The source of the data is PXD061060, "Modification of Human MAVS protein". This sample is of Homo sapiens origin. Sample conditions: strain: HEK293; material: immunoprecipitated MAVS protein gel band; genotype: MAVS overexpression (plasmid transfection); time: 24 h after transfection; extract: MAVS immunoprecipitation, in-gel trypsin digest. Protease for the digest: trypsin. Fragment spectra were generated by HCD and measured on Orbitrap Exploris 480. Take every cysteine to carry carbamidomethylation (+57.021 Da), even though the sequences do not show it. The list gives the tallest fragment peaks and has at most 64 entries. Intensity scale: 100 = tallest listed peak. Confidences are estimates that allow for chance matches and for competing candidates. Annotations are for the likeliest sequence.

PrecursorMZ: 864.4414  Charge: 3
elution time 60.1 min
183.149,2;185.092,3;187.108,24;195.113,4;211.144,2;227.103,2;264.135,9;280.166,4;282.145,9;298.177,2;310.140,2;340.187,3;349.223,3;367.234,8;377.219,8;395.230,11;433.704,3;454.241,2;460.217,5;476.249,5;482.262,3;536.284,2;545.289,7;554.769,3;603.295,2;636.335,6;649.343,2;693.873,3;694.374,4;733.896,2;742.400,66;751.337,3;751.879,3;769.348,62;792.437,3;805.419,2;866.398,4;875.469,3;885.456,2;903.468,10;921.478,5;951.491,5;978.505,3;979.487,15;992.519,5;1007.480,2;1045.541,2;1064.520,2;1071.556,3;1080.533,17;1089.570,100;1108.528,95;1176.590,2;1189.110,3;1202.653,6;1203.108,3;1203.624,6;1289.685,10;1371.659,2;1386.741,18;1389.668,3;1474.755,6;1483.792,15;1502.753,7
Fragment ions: int(PL-CO) at 183.15; int(PS) at 185.09; y2 at 187.11; int(PP) at 195.11; int(PL) at 211.14; int(EP) at 227.10; int(PPS-H2O) at 264.14; int(PSL-H2O) at 280.17; int(PPS) at 282.15; int(PSL) at 298.18; int(PPD) at 310.14; int(PLE) at 340.19; int(PPSL) at 395.23; b8++ at 433.70; int(PAER) at 454.24; b4 at 460.22; y5 at 482.26; y11-H2O++ at 536.28; y11++ at 545.29; b10++ at 554.77; b11++ at 603.30; y7 at 636.34; y14++ at 693.87; y14++ isotope at 694.37; y15++ at 742.40; b7-H2O at 751.34; b14++ at 751.88; b7 at 769.35; y8 at 792.44; b8 at 866.40; y9-H2O at 903.47; y9 at 921.48; a9 at 951.49; b18++ at 978.51; b9 at 979.49; y10 at 992.52; y11-H2O at 1071.56; a10 at 1080.53; y11 at 1089.57; b10 at 1108.53; y12 at 1202.65; b23++ at 1203.11; y13 at 1289.69; b13-H2O at 1371.66; y14 at 1386.74; b13 at 1389.67; a14 at 1474.76; y15 at 1483.79; b14 at 1502.75
Rank 1: TSDRPPDPLEPPSLPAERPGPPTPA, firm
Molecular formula: C114H179N31O38; Precursor mass error: -0.1 ppm; Bond coverage: 15 of 24; From protein: Mitochondrial antiviral-signaling protein (MAVS, Q7Z434); Protein positions: 99-123; Organism: Homo sapiens